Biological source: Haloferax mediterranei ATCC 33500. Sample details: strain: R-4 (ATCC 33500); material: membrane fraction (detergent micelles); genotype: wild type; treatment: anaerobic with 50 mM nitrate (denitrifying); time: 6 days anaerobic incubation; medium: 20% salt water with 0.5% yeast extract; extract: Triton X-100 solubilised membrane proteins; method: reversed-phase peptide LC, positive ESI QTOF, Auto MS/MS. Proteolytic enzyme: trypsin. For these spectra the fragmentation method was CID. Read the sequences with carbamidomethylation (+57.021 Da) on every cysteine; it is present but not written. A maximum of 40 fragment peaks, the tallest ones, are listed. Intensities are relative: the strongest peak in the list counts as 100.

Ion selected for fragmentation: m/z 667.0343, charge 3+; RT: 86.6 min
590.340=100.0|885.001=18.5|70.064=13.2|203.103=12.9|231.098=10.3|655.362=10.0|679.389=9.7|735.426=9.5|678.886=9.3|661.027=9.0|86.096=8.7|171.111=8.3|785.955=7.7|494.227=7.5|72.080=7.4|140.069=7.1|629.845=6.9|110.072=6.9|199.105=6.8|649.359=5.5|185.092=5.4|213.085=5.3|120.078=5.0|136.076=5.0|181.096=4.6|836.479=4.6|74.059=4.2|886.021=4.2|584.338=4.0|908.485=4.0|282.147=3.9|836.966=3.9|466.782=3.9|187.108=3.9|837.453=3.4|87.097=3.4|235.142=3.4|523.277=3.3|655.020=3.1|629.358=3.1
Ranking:
  ETPTTIVVLHAYEGVLTR [very strong]
Theoretical neutral mass: 1998.0786 Da
Matched intensity: 72%
Bonds covered: 9 of 17
Source protein: ABC-type dipeptide/oligopeptide/nickel transport system, substrate binding protein (dppA, I3R7C1)
Protein positions: 82-99
Observed mass: 1998.081 Da
Stretches of unproven order: E1-T2, V8-L9, Y12-R18
Explained peaks: 70.06 is immonium P; 72.08 is immonium V; 74.06 is immonium T; 86.10 is immonium L/I; 110.07 is immonium H; 136.08 is immonium Y; 203.10 is a2; 213.09 is b2-18; 231.10 is b2; 523.28 is y9^2+; 590.34 is y16^3+; 629.36 is y11^2+; 661.03 is precursor-18^3+; 678.89 is y12^2+; 679.39 is y12^2+ isotope; 735.43 is y13^2+; 785.96 is y14^2+; 836.48 is y15^2+; 837.45 is y7; 885.00 is y16^2+; 908.49 is y8